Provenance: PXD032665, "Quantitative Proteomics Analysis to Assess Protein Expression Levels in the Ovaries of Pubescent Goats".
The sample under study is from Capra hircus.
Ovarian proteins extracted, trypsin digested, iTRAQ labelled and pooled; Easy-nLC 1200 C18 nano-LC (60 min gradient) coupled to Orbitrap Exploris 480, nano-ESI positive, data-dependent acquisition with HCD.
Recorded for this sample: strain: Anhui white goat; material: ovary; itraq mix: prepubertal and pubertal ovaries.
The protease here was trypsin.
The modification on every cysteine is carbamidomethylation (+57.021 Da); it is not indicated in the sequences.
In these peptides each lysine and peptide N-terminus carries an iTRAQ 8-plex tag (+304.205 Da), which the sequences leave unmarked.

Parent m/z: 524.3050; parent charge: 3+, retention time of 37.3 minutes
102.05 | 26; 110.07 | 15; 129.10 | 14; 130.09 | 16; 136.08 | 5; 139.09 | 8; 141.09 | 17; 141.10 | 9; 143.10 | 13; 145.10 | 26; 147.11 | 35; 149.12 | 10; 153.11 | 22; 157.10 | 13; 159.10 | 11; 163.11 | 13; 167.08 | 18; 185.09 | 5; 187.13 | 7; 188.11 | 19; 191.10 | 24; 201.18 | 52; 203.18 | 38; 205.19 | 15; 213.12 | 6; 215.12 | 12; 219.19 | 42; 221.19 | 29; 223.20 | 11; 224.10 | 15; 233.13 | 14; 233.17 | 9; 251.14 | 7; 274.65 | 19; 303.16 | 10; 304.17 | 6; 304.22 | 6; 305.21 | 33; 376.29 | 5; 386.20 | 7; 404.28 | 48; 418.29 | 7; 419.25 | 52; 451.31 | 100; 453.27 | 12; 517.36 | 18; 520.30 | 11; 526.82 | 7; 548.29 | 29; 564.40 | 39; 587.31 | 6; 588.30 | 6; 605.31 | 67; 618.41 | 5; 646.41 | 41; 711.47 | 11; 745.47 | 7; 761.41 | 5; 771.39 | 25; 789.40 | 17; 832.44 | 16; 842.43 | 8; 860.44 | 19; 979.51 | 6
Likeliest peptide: NEGPSAFLK
Est. probability: 99%
Modified residues: only the fixed ones
Explained intensity: 38%
Backbone bonds with an ion: 7 of 8
Neutral mass: 1569.893 Da
Matched peaks: 451.31: y1, 564.40: y2, 711.47: y3, 419.25: b1, 548.29: b2, 605.31: b3, 789.40: b5, 860.44: b6, 587.31: b3-H2O, 588.30: b3-NH3, 771.39: b5-H2O, 842.43: b6-H2O, 520.30: a2, 832.44: a6, 102.05: Imm-E, 305.21: intact tag